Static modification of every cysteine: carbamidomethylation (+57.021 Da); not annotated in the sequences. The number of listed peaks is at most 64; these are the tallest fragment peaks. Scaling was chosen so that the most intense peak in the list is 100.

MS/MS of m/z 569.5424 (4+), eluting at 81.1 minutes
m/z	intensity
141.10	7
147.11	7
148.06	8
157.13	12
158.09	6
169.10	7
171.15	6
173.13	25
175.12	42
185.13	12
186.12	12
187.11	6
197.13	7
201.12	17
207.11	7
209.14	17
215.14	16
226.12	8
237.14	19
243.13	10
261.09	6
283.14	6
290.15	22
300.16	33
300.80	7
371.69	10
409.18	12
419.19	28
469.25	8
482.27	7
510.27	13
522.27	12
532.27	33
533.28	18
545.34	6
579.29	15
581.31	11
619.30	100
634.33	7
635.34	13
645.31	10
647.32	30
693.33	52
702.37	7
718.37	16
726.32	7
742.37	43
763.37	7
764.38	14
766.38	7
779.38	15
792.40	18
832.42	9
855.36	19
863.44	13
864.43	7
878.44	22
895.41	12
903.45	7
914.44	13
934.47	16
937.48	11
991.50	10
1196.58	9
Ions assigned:
175.12	y1 +R
290.15	y2 +D
419.19	y3 +E
532.27	y4 +I
619.30	y5 +S
718.37	y6 +V
832.42	y7 +N
903.45	y8 +A
237.14	b2 +HV
409.18	b4 +GD
522.27	b5 +L
579.29	b6 +G
693.33	b7 +N
792.40	b8 +V
863.44	b9 +A
934.47	b10 +A
991.50	b11 +G
158.09	y1-NH3
634.33	y12-NH3(2+)
209.14	a2
169.10	int(VS-H2O)
173.13	int(SI-CO)
186.12	int(GK)
187.11	int(VS)
201.12	int(SI)
215.14	int(IE-CO)
226.12	int(KD(-h2o))
243.13	int(IE)
283.14	int(GKD(-h2o))
Peptide call: HVGDLGNVAAGKD(-h2o)GVANVSIEDR
Confidence: fairly confident
Modified residues: dehydration on D13 | Molecular formula: C95H155N31O34 | Monoisotopic mass: 2274.1353 Da | Mass error: +2.3 ppm | Share of listed intensity explained: 56% | Precursor neutral mass: 2274.140 Da | Order taken from the database: H1-V2, G3-D4, K12-V15

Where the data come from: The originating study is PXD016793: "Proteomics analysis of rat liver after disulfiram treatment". The sample under study is from Rattus norvegicus. Conditions of this sample: strain: Sprague-Dawley; material: liver; treatment: none (standard diet alone); dose: 0 mg/kg body weight; medium: standard diet; time: 12 weeks. The protease used was trypsin. Acquisition details: instrument Q Exactive, fragmentation HCD.